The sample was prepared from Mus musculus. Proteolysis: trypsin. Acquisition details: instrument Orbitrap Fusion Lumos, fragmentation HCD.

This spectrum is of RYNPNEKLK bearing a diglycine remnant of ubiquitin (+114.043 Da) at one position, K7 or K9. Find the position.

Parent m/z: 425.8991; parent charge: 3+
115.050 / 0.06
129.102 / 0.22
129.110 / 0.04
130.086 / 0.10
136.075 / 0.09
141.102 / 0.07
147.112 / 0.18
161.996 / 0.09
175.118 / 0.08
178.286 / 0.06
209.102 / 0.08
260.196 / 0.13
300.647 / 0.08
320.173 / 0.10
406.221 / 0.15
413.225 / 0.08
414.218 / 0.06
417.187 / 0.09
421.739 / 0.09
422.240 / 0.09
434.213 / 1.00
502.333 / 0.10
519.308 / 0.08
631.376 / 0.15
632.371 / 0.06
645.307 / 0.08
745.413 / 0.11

Evidence: y1 at 147.112 and y2 at 260.196. Fits K7. Does not fit K9. The site is K7, that is, RYNPNEK(gg)LK.

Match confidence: confident, 99%
Annotation:
129.102,y1-H2O
130.086,y1-NH3
136.075,imm(Y)
147.112,y1
260.196,y2
320.173,b2
406.221,a3
413.225,y6-NH3++
417.187,b3-NH3
421.739,y6++
422.240,y6++ M+1
434.213,b3
502.333,y3
631.376,y4
645.307,b5
745.413,y5